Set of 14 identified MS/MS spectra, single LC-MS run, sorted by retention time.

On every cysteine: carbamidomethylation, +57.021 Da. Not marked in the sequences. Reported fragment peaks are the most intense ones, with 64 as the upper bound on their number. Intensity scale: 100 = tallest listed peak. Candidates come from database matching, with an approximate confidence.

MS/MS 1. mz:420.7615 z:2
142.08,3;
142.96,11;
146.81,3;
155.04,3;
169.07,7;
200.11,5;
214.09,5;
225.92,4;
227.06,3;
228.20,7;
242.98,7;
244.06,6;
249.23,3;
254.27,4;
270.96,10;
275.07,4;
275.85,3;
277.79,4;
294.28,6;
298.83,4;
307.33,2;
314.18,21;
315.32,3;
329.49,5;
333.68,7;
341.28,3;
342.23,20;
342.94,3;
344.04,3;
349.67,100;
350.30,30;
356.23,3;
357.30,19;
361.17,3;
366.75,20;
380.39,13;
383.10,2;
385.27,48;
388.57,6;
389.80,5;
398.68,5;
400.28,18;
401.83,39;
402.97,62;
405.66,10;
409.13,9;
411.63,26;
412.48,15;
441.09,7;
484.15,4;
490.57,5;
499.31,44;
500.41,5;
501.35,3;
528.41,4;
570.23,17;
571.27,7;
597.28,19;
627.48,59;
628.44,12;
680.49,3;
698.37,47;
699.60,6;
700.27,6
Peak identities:
349.67 y7 2+
627.48 y6
385.27 y8 2+
698.37 y7
499.31 y4
411.63 p-H2O 2+
314.18 y6 2+ or a5
342.23 b5
597.28 b7
400.28 y3
570.23 y5
628.44 y6 isotope
142.96 b2
270.96 b4
571.27 y5 isotope
441.09 b6
500.41 y4 isotope
214.09 b3
Potential peptides: {"AAAGAVRPK": "99%"}
PTMs: none; Molecular formula: C36H65N13O10; Precursor mass error: +12.7 ppm; Cleavages seen: 7 of 8; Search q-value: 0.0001; Residues the ladder does not order: P8-K9

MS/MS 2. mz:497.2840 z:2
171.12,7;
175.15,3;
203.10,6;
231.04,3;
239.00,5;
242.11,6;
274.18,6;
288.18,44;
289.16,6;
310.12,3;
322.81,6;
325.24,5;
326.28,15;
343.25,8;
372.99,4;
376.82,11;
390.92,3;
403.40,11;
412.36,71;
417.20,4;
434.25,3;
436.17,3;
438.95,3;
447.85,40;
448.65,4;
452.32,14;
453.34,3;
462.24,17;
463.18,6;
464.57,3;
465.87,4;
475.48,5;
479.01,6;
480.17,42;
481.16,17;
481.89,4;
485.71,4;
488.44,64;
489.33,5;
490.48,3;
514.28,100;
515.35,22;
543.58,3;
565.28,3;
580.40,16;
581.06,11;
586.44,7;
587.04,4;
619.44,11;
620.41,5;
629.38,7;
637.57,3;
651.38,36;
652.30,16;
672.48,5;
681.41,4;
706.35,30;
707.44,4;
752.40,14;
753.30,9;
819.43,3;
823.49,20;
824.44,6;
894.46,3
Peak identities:
514.28 y4
412.36 y7 2+
488.44 p-H2O 2+
288.18 y2
480.17 b5
447.85 y8 2+
651.38 y5
706.35 b7
515.35 y4 isotope
823.49 y7
462.24 b5-H2O
481.16 b5 isotope
652.30 y5 isotope
326.28 y5 2+
752.40 y6
403.40 y7-H2O 2+
376.82 y6 2+
343.25 b4
171.12 b2
242.11 b3
824.44 y7 isotope
463.18 b5-H2O isotope
325.24 b4-H2O
707.44 b7 isotope
417.20 y3
175.15 y1
819.43 b8
894.46 y8
Potential peptides: {"VAATHPELR": "99%"}
PTMs: none; Molecular formula: C43H72N14O13; Precursor mass error: +13.2 ppm; Cleavages seen: 8 of 8; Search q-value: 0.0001; Residues the ladder does not order: none

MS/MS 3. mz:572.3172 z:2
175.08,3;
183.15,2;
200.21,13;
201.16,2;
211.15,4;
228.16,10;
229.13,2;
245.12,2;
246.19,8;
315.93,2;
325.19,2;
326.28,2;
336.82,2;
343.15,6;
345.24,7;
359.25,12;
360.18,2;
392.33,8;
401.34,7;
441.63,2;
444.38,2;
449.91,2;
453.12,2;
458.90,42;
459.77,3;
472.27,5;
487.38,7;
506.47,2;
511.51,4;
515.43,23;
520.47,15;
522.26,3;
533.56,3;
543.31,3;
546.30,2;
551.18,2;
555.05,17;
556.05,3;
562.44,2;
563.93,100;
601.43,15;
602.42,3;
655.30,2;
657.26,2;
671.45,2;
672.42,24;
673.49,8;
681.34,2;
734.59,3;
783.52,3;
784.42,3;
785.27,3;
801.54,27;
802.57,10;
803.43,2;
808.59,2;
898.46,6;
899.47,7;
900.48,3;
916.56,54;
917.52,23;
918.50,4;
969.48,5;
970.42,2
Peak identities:
916.56 y8
458.90 y8 2+
801.54 y7
672.42 y6
917.52 y8 isotope
515.43 y9 2+
601.43 y5
200.21 a2
359.25 y3
802.57 y7 isotope
228.16 b2
246.19 y2
673.49 y6 isotope
392.33 y7-H2O 2+
899.47 y8-NH3
487.38 y4
401.34 y7 2+
343.15 b3
969.48 b9
472.27 b4
211.15 b2-NH3
543.31 b5
602.42 y5 isotope
783.52 y7-H2O
900.48 y8-NH3 isotope
175.08 y1
326.28 b3-NH3
360.18 y3 isotope
970.42 b9 isotope
325.19 b3-H2O
Potential peptides: {"NLDEANKLAR": "99%"}
PTMs: none; Molecular formula: C47H82N16O17; Precursor mass error: +13.5 ppm; Cleavages seen: 9 of 9; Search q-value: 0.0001; Residues the ladder does not order: none

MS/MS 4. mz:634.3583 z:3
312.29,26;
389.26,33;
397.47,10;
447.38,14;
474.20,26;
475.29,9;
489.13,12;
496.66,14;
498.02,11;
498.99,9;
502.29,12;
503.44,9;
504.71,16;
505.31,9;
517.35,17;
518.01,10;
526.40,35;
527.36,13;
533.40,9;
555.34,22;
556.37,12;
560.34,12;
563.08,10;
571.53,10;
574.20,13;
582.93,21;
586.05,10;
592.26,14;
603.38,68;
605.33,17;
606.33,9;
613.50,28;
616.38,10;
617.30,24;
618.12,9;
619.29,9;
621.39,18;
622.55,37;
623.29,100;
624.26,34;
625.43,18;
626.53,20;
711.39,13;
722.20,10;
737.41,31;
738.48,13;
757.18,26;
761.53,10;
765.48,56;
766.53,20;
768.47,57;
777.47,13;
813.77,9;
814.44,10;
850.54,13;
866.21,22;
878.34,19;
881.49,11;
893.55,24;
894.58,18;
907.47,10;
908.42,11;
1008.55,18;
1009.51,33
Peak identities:
623.29 y5
765.48 b7
526.40 y4 or b10 2+
624.26 y5 isotope
389.26 y3
737.41 y6
757.18 b14 2+
893.55 b8
866.21 y15 2+
555.34 b5
582.93 b11 2+
766.53 b7 isotope
1008.55 y9
605.33 y5-H2O
504.71 y9 2+
447.38 b8 2+
738.48 y6 isotope
850.54 y7
498.02 b9 2+
907.47 y8
Potential peptides: {"VAERVPLQTGLNPHNQK": "99%"}
PTMs: none; Molecular formula: C82H137N27O25; Precursor mass error: +13.2 ppm; Cleavages seen: 9 of 16; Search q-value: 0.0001; Residues the ladder does not order: V1-A2, E3-V5, P6-L7, P13-H14, N15-K17

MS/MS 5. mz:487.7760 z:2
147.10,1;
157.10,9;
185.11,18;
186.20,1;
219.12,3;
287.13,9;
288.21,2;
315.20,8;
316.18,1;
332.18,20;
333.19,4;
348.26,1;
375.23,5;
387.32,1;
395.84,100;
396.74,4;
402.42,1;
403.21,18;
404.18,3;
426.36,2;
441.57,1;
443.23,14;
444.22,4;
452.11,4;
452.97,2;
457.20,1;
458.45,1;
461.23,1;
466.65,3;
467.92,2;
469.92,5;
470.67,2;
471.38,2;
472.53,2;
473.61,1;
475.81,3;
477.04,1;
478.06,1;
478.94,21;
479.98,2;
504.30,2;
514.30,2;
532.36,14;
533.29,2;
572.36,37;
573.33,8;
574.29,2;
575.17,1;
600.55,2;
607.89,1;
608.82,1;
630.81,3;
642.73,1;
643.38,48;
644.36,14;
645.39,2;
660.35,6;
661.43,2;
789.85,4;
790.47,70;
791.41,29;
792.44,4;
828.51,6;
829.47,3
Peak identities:
395.84 y7 2+
790.47 y7
643.38 y6
572.36 y5
791.41 y7 isotope
478.94 p-H2O 2+
332.18 b3
403.21 b4
185.11 b2
644.36 y6 isotope
443.23 y4
532.36 b5
287.13 y5 2+
157.10 a2
573.33 y5 isotope
315.20 y3
828.51 b8
660.35 b6
375.23 a4
444.22 y4 isotope
404.18 b4 isotope
829.47 b8 isotope
661.43 b6 isotope
504.30 a5
533.29 b5 isotope
Potential peptides: {"ALFAEKPAQ": "99%"}
PTMs: none; Molecular formula: C45H71N11O13; Precursor mass error: +14.5 ppm; Cleavages seen: 6 of 8; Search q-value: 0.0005; Residues the ladder does not order: A1-L2, P7-A8

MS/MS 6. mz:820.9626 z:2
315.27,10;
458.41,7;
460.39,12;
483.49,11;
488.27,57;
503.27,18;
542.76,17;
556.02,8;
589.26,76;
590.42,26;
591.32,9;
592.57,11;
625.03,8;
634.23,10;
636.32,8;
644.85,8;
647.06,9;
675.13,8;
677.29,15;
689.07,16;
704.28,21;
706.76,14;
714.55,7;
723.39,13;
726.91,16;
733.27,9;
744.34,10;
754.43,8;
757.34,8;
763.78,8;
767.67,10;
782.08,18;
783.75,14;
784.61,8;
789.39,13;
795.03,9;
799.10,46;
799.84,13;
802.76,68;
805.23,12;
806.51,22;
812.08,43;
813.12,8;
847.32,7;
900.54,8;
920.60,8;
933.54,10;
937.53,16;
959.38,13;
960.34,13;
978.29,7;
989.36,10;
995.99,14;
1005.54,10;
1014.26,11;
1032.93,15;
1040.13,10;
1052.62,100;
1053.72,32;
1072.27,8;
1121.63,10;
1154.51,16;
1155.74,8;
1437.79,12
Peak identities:
1052.62 b10
589.26 y7
812.08 p-H2O 2+
1053.72 b10 isotope
590.42 y7 isotope
806.51 b8-H2O
704.28 y8
937.53 b9
723.39 b7
1437.79 b15
315.27 b3
920.60 b9-NH3
900.54 y10-H2O
Potential peptides: {"SARPVVITIDGPSGSGK": "90%"}
PTMs: none; Molecular formula: C70H121N21O24; Precursor mass error: +13.0 ppm; Cleavages seen: 5 of 16; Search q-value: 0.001; Residues the ladder does not order: S1-R3, P4-I7, T8-I9, G11-S15, G16-K17

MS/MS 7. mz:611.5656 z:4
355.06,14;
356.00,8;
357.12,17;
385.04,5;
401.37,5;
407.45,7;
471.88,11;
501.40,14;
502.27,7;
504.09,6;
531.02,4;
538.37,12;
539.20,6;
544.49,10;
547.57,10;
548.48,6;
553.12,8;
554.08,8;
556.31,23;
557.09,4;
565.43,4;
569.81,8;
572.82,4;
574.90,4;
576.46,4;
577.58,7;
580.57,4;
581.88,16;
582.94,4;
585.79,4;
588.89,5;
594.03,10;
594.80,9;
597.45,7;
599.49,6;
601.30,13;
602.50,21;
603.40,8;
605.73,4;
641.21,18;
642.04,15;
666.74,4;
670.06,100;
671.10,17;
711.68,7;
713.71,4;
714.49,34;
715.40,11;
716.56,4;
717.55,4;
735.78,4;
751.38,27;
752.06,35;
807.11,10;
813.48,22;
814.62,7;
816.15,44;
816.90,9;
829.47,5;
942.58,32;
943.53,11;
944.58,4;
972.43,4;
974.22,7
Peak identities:
670.06 y12 2+
816.15 y14 2+
714.49 b6
942.58 b8
751.38 y13 2+
556.31 y9 2+
813.48 b7
641.21 y11 2+
581.88 b10 2+
501.40 y13 3+
601.30 b5
715.40 b6 isotope
471.88 b8 2+
943.53 b8 isotope
544.49 y14 3+ or b9-H2O 2+
807.11 y14-H2O 2+
814.62 b7 isotope
Potential peptides: {"RVETDLVEYGAVEQHPKMEGR": "99%"}
PTMs: none; Molecular formula: C104H167N31O35S; Precursor mass error: +15.2 ppm; Cleavages seen: 7 of 20; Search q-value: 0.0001; Residues the ladder does not order: R1-D5, A11-V12, E13-R21

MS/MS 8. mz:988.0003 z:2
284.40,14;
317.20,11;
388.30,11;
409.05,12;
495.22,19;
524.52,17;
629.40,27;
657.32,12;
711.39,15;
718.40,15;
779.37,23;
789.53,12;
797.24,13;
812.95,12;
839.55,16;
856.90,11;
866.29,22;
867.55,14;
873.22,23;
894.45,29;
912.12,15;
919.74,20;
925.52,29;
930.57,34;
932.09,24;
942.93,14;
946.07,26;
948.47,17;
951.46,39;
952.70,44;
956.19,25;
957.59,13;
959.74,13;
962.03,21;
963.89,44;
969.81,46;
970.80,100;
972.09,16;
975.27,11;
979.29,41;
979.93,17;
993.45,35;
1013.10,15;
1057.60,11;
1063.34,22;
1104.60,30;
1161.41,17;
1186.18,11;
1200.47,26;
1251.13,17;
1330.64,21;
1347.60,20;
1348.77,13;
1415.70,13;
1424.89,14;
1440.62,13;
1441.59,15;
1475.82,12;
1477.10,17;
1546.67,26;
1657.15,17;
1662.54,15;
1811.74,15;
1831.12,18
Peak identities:
979.29 p-H2O 2+
951.46 b10-NH3
1104.60 y10
629.40 b6
1546.67 y15
1161.41 y11
1811.74 b18-NH3
797.24 b8-NH3
1440.62 b15
1475.82 y14
388.30 y3
Potential peptides: {"QDGKAENAGPGATGWFLQK": "90%"}
PTMs: none; Molecular formula: C87H131N25O28; Precursor mass error: +13.4 ppm; Cleavages seen: 7 of 18; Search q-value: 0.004; Residues the ladder does not order: Q1-K4, N7-A8, P10-W15, L17-K19

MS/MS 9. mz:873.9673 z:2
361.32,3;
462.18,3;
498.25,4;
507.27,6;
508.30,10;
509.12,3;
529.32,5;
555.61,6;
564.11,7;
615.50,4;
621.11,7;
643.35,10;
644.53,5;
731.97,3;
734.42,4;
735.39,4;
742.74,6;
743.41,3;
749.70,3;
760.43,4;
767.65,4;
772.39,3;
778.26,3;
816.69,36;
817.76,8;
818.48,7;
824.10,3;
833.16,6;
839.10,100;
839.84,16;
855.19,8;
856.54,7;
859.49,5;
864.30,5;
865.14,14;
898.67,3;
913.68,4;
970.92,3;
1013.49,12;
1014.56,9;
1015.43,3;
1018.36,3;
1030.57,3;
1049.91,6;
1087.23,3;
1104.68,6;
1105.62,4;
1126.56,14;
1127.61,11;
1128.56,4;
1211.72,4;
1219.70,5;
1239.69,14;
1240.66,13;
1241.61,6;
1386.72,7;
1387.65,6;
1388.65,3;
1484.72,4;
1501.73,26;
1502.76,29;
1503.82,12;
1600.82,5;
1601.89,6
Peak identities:
816.69 y15 2+
1502.76 b14 isotope
1501.73 b14
1126.56 b11
1239.69 b12
865.14 p-H2O 2+
1240.66 b12 isotope
1013.49 b10
1127.61 b11 isotope
508.30 y4
643.35 b6
1014.56 b10 isotope
856.54 a9
1386.72 b13
1387.65 b13 isotope
1104.68 y10
644.53 b6 isotope
1600.82 b15
529.32 b5
1484.72 b14-NH3
734.42 y6
1211.72 a12
1105.62 y10 isotope
509.12 y4 isotope
361.32 y3
Potential peptides: {"DVASRNPGSEIIFDVK": "99%"}
PTMs: none; Molecular formula: C76H123N21O26; Precursor mass error: +14.4 ppm; Cleavages seen: 9 of 15; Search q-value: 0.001; Residues the ladder does not order: V2-R5, P7-E10

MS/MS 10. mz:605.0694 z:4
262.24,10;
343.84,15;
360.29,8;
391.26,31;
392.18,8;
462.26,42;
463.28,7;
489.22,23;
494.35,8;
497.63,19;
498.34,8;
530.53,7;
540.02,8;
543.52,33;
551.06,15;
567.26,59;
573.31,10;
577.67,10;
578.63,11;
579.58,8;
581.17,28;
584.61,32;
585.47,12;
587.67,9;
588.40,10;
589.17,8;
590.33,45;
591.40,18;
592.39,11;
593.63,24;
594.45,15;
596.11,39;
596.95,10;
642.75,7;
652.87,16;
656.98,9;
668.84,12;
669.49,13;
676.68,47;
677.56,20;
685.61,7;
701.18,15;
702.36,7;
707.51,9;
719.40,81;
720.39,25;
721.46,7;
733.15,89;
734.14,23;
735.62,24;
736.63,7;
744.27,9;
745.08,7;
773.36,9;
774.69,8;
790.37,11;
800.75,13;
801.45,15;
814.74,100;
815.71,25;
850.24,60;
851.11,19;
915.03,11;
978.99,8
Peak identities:
814.74 b14 2+
733.15 b13 2+
719.40 y6
850.24 b15 2+
567.26 b15 3+
676.68 b18 3+
590.33 y5
462.26 y4
543.52 b14 3+
391.26 y3
720.39 y6 isotope
489.22 b13 3+
591.40 y5 isotope
668.84 b12 2+
790.37 y7
262.24 y2
573.31 y5-NH3
392.18 y3 isotope
494.35 b5
978.99 b17 2+
463.28 y4 isotope
Potential peptides: {"VVSAHRTPDLLFQYAEQAESR": "99%"}
PTMs: none; Molecular formula: C106H165N31O34; Precursor mass error: +14.4 ppm; Cleavages seen: 9 of 20; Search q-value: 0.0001; Residues the ladder does not order: V1-H5, R6-F12, S20-R21

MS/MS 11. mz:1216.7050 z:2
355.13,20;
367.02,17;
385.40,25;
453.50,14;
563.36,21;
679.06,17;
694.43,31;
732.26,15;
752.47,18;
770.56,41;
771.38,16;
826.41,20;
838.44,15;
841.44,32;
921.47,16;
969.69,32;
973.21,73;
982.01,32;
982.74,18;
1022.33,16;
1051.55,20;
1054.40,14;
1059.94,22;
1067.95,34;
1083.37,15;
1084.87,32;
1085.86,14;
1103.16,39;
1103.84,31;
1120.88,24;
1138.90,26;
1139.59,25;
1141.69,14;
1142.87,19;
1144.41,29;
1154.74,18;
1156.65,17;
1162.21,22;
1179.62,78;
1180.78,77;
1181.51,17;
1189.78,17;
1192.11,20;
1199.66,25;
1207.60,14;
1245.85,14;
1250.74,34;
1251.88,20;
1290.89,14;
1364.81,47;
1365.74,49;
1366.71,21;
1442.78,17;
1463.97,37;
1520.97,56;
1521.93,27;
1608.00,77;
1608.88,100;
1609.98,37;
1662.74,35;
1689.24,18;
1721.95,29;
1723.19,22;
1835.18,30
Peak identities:
1179.62 y11
1608.00 y16
1520.97 y15
1365.74 y13 isotope
1364.81 y13
770.56 y7
1103.16 y22 2+
1463.97 y14
1662.74 b18
1067.95 y21 2+
1250.74 y12
982.01 y19 2+
841.44 y8
969.69 y9 or b11
694.43 b8-H2O
1521.93 y15 isotope
1138.90 y23 2+
385.40 y3
1251.88 y12 isotope
1051.55 b12-NH3
771.38 y7 isotope
1207.60 p-H2O 2+
Potential peptides: {"GVAAGDQLISGVNAPIKAGNTLPLR": "99%"}
PTMs: none; Molecular formula: C106H182N32O33; Precursor mass error: +16.7 ppm; Cleavages seen: 13 of 24; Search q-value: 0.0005; Residues the ladder does not order: G1-V2, G5-D6, Q7-I9, P15-K17, G19-L22, P23-R25

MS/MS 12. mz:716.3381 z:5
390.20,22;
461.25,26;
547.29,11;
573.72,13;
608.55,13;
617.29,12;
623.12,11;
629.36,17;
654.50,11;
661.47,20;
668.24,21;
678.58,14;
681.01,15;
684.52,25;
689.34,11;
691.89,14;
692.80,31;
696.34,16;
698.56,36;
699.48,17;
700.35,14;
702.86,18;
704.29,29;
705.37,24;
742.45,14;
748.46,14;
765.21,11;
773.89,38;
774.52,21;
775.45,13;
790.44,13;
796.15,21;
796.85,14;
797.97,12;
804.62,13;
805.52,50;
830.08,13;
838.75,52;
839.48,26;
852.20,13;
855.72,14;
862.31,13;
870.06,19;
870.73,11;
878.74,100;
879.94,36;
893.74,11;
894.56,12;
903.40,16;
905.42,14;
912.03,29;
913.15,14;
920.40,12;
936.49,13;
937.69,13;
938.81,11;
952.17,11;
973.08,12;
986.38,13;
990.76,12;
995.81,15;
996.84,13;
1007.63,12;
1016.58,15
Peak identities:
878.74 b15 2+
838.75 y15 2+
805.52 y8
773.89 y14 2+
692.80 y13 2+
912.03 y16 2+
461.25 y4
390.20 y3
661.47 y6
1016.58 b17 2+
748.46 y7
920.40 y9
952.17 b16 2+ or y25 3+
Potential peptides: {"QQHVTMPARDVDDDFFEYGKMFDGSSIAGWK": "90%"}
PTMs: none; Molecular formula: C159H229N41O50S2; Precursor mass error: +12.9 ppm; Cleavages seen: 10 of 30; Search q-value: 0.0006; Residues the ladder does not order: Q1-F15, G19-F22, S26-I27, G29-K31

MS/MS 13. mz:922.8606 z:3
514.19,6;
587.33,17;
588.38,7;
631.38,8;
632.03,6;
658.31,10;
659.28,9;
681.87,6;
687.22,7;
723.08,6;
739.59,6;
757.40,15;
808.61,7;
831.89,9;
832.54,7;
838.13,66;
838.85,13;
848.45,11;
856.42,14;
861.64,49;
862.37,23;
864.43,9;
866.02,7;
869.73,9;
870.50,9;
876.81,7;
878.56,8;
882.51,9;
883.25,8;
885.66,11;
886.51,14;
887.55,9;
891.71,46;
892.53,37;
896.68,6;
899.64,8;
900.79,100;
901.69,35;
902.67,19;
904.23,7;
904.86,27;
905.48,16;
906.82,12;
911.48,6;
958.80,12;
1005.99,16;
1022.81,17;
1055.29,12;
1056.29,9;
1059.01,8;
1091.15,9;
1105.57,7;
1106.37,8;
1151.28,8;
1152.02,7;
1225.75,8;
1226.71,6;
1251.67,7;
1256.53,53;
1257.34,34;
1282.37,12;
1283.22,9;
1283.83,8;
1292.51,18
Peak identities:
838.13 y24 3+
1256.53 y24 2+
861.64 y25 3+
1022.81 y19 2+
587.33 y6
1005.99 b19 2+
757.40 y8
1282.37 b25 2+
1055.29 b20 2+
958.80 y18 2+
658.31 y7
831.89 b16 2+ or y24-H2O 3+
1225.75 b24 2+
631.38 y12 2+
1151.28 y22 2+
588.38 y6 isotope
1105.57 y11
Potential peptides: {"ALAPIDAAQLSQQVVRGQYVAGNVLGK": "90%"}
PTMs: none; Molecular formula: C122H204N36O37; Precursor mass error: +14.9 ppm; Cleavages seen: 12 of 26; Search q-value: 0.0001; Residues the ladder does not order: A1-L2, P4-I5, D6-A8, L10-V15, G17-Y19, G22-V24, G26-K27

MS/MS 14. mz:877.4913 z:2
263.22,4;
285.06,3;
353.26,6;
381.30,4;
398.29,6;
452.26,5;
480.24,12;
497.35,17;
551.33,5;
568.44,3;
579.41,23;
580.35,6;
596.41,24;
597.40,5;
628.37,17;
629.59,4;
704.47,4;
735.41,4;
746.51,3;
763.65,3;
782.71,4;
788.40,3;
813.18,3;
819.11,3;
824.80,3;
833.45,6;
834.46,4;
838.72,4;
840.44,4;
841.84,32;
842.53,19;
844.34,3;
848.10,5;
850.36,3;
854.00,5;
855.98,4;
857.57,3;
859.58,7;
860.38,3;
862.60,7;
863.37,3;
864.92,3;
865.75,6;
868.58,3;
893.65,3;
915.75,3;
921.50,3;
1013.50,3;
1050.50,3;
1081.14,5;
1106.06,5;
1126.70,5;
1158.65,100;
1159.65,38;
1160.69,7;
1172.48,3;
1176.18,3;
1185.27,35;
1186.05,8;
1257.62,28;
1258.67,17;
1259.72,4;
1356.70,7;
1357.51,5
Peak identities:
1158.65 y11
1159.65 y11 isotope
841.84 y16 2+
1257.62 y12
596.41 b6
579.41 b6-NH3
1258.67 y12 isotope
497.35 b5
480.24 b5-NH3
1356.70 y13
580.35 b6-NH3 isotope
833.45 y8
398.29 b4
1357.51 y13 isotope
597.40 b6 isotope
381.30 b4-NH3
834.46 y8 isotope
704.47 y7
735.41 y14 2+
285.06 b3
568.44 a6
1050.50 b10
921.50 b9
868.58 p-H2O 2+
Potential peptides: {"ANVLVVPDLEAGNMLAK": "90%"}
PTMs: none; Molecular formula: C77H132N20O24S; Precursor mass error: +13.5 ppm; Cleavages seen: 7 of 16; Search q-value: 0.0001; Residues the ladder does not order: N2-V3, P7-L9, A11-K17

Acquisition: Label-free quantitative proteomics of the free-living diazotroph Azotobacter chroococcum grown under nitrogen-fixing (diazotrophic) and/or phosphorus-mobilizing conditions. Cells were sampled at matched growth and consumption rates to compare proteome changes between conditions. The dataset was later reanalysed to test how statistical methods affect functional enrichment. The sample: organism: Azotobacter chroococcum; strain: NCIMB 8003; material: cells. Digestion was done with trypsin. Note that the data were acquired on Orbitrap Fusion with CID fragmentation. Fragment tolerance: 0.5 m/z.